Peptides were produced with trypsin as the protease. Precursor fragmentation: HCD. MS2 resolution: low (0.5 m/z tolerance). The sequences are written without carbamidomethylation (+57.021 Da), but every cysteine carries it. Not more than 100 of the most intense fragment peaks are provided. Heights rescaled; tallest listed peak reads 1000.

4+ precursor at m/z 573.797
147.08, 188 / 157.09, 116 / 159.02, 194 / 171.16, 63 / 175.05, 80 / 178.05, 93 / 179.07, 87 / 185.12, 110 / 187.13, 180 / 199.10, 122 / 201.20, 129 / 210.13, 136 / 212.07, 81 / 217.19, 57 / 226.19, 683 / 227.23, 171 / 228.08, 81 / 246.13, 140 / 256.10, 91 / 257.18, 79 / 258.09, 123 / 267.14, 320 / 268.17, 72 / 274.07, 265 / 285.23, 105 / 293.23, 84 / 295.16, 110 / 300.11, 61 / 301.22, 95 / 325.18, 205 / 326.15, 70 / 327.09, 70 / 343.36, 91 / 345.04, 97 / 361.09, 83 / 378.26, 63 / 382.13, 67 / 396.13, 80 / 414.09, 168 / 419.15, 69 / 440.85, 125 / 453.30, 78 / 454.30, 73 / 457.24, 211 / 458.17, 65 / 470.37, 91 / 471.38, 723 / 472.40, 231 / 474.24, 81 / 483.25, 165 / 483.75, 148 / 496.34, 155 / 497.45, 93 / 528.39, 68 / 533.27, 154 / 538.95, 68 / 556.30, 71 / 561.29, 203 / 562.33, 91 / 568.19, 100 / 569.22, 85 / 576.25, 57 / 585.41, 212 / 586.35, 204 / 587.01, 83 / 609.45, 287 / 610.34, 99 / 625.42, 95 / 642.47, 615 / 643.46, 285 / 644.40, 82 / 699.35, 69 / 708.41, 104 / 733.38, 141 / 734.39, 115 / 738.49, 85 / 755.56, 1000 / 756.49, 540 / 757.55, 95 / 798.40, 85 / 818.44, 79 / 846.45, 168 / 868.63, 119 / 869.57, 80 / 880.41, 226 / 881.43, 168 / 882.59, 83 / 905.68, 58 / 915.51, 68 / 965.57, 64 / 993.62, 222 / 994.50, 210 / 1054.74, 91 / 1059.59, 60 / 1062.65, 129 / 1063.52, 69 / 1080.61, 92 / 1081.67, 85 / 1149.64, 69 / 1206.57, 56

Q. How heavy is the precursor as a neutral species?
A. (m/z − 1.00728) × 4 = 2291.159 Da.

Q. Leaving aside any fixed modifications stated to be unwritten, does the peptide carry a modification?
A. No modification to report.

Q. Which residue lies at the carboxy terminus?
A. That is lysine (K).

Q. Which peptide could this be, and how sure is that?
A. FFEHFGDLSSADAILGNPKVK
Reliability: almost certain, 99%

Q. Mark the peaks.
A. y7 at 755.56 | y4 at 471.38 | y6 at 642.47 | y7 iso1 at 756.49 | a2 at 267.14 | y6 iso1 at 643.46 | y4 iso1 at 472.40 | b7 at 880.41 | b8 at 993.62 | y5 at 585.41 | b4 at 561.29 | y1 at 147.08 | a4 at 533.27 | y2 at 246.13 | b7 2+ at 440.85 | y8 at 868.63 | b2 at 295.16 | b5 at 708.41 | y6-NH3 at 625.42 | b9 at 1080.61 | y9 2+ at 470.37 | y10 at 1054.74 | b4 iso1 at 562.33 | y7-NH3 at 738.49 | y5 2+ at 293.23 | y8 iso1 at 869.57 | y4-H2O at 453.30 | b10-H2O at 1149.64 | a8 at 965.57 | y7 2+ at 378.26

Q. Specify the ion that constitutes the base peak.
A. At m/z 755.56 the ion is y7, which denotes the last 7 residues (LGNPKVK), charge 1+.

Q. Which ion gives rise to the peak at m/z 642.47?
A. The peak at m/z 642.47 is the ion y6, which here means the last 6 residues (GNPKVK), charge 1+.